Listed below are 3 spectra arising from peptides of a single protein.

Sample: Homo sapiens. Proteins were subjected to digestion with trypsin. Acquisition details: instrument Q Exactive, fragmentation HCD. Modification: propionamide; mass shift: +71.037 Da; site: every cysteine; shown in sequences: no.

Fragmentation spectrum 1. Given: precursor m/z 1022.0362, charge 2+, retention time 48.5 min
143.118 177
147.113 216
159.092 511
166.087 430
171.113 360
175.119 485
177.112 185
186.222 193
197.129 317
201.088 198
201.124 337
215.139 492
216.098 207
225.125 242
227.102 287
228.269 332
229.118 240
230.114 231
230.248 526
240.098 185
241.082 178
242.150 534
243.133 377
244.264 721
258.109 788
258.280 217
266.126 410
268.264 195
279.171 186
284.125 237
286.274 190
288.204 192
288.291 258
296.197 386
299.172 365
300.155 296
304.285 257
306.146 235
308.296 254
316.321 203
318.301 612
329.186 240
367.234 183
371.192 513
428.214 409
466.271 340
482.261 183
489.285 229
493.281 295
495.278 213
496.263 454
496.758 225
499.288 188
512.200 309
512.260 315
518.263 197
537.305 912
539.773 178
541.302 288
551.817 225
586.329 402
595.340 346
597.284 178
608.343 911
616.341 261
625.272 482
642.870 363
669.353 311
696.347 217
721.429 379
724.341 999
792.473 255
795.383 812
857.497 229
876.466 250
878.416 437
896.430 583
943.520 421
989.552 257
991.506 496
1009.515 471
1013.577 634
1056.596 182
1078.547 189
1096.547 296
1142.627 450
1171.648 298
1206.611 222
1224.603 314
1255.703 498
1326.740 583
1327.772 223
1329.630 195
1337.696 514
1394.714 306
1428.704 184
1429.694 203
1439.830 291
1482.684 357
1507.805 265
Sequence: HQMDLVATLSQLGLQELF (99%)
Matched peaks: b6 at 724.341, b7 at 795.383, b8 at 896.430, b12 at 1337.696, internal-LQE at 371.192, b9-H2O at 991.506, b5 at 625.272, b9 at 1009.515, b8-H2O at 878.416, y1 at 166.087, b2 at 266.126, internal-GLQE at 428.214, internal-QLG at 299.172, b11 at 1224.603, b12 2+ at 669.353, b13 at 1394.714, b10 at 1096.547, b14 at 1507.805, a6 at 696.347, y4-H2O at 518.263, b10-H2O at 1078.547, y2 at 279.171, a5 at 597.284, b10-H2O 2+ at 539.773

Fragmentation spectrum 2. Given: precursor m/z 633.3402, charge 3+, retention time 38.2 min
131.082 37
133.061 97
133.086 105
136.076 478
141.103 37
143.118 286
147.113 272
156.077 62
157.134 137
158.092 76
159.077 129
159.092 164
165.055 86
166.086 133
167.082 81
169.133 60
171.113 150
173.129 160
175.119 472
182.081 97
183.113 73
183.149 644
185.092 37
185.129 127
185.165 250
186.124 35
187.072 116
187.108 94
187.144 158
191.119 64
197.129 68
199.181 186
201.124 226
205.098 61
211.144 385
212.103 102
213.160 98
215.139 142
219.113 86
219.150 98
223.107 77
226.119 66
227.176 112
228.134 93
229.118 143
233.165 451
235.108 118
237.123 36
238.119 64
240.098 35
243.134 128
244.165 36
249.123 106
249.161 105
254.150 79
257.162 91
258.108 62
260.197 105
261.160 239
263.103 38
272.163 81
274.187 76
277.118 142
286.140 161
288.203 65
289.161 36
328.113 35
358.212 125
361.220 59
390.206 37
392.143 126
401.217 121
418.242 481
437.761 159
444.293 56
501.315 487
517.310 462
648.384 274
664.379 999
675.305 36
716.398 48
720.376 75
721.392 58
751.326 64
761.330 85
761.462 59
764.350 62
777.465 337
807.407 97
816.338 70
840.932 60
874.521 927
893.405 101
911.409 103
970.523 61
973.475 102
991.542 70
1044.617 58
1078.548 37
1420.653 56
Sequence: FIFEDTTGLPLFVGSVR (99%)
Matched peaks: y6 at 664.379, y8 at 874.521, y4 at 418.242, y1 at 175.119, y5 at 517.310, a2 at 233.165, y7 at 777.465, b2 at 261.160, y8 2+ at 437.761, internal-FED at 392.143, internal-PLF at 358.212, y4-NH3 at 401.217, b8 at 911.409, b8-H2O at 893.405, y2-NH3 at 257.162, internal-TGL at 272.163, internal-TGL-H2O at 254.150, y2 at 274.187, y1-NH3 at 158.092, y3 at 361.220, y10 at 1044.617, internal-IFE at 390.206

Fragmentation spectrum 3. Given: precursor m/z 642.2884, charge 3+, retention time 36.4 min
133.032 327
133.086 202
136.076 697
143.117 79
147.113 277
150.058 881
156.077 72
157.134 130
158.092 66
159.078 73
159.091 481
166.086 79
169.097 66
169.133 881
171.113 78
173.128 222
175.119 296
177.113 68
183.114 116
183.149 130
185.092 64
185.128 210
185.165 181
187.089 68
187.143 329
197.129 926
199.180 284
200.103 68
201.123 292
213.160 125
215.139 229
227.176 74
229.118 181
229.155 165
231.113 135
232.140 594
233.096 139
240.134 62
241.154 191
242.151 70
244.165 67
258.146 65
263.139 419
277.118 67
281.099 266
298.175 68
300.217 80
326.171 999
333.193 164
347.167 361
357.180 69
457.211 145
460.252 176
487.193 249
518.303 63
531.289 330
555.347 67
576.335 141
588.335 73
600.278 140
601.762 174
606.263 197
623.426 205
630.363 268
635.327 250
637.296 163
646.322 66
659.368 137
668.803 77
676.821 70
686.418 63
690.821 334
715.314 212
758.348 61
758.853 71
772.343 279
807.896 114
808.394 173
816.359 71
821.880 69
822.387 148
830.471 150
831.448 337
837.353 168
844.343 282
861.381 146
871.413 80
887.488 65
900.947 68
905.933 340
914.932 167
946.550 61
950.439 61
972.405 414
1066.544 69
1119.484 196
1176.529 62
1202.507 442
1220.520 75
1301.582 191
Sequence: DSFHLDEQFTVPVEMM (99%)
Matched peaks: y1 at 150.058, b10-H2O at 1202.507, b8 at 972.405, b7 at 844.343, y2 at 281.099, b4 at 487.193, y5 at 606.263, b11-H2O at 1301.582, b10-H2O 2+ at 601.762, b5 at 600.278, b10 at 1220.520

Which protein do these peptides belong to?
Alpha-2-antiplasmin (SERPINF2, P08697).

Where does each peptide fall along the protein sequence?
DSFHLDEQFTVPVEMM (253-268), HQMDLVATLSQLGLQELF (343-360), FIFEDTTGLPLFVGSVR (418-434).

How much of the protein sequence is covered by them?
Out of 491 residues, 51; that is 10%.